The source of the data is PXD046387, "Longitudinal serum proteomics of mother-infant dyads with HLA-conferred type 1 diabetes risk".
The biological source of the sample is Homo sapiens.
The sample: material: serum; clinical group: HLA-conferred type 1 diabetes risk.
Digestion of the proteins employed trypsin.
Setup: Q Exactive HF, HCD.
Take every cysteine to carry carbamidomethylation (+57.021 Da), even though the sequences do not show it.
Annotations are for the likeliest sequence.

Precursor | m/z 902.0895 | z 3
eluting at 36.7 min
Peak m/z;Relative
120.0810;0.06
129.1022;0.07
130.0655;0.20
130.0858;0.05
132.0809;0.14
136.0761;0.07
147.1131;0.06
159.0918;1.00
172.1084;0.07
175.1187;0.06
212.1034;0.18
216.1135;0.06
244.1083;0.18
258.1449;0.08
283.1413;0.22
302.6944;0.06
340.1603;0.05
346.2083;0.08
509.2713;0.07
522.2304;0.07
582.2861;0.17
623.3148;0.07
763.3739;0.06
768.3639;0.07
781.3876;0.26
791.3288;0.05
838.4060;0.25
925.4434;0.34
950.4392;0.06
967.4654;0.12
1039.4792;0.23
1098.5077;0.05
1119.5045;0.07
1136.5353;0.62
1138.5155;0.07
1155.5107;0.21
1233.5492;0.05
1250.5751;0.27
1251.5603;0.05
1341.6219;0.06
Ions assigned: {"y1": 147.1131, "y3": 346.2083, "y4": 509.2713, "y5": 623.3148, "y8": 838.4060, "y9": 925.4434, "y10": 1039.4792, "y11": 1136.5353, "y12": 1250.5751, "b8": 781.3876, "b9": 967.4654, "b10": 1098.5077, "b11": 1155.5107, "b12": 1341.6219, "y1-H2O": 129.1022, "y1-NH3": 130.0858, "y2-NH3": 258.1449, "y11-NH3": 1119.5045, "y12-NH3": 1233.5492, "b6-NH3": 522.2304, "b8-H2O": 763.3739, "b9-NH3": 950.4392, "b11-NH3": 1138.5155, "a2": 172.1084, "internal NP": 212.1034, "internal GW-CO": 216.1135, "internal GW": 244.1083, "internal PGQ": 283.1413, "internal PGQG": 340.1603, "internal PGQGLE": 582.2861, "imm Y": 136.0761, "imm W": 159.0918}
Putative IDs:
* QAPGQGLEWMGWINPNSGGTNYAQK (confidence 99%)
Formula: C119H174N34O37S; Calculated monoisotopic mass: 2703.2500 Da; Mass error: -1.2 ppm; Backbone bonds with an ion: 14 of 24; From protein: Immunoglobulin heavy variable 1-2 (IGHV1-2, P23083); Protein positions: 58-82; Taxon: Homo sapiens